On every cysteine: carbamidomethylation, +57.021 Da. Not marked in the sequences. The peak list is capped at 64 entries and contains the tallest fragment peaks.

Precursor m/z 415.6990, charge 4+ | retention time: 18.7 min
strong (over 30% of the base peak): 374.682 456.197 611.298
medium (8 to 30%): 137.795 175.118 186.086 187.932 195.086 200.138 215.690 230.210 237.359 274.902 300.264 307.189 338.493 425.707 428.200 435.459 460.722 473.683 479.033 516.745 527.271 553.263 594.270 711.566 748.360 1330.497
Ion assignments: 175.118 = y1; 611.298 = y5; 748.360 = y6; 374.682 = y6 2+; 460.722 = y8 2+; 553.263 = y10 2+; 195.086 = b2; 456.197 = b5; 594.270 = b7-H2O; 428.200 = a5; 186.086 = int. GQ
First choice: HGFGGVGQATHGQHNR
ID confidence: fairly high
Modifications: none
Molecular formula: C69H102N28O21
Monoisotopic mass: 1658.7774 Da
Bonds covered: 7 of 15
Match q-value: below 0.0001
Taxon: Flavobacterium johnsoniae
Measured neutral mass: 1658.767 Da

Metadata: This sample is of Flavobacterium johnsoniae UW101 origin. Experimental condition: strain: UW101; material: soluble fraction; extract: SDS-PAGE gel bands, trypsin digest. Peptides were generated by digestion with trypsin. Analysis was carried out on Orbitrap Fusion Lumos.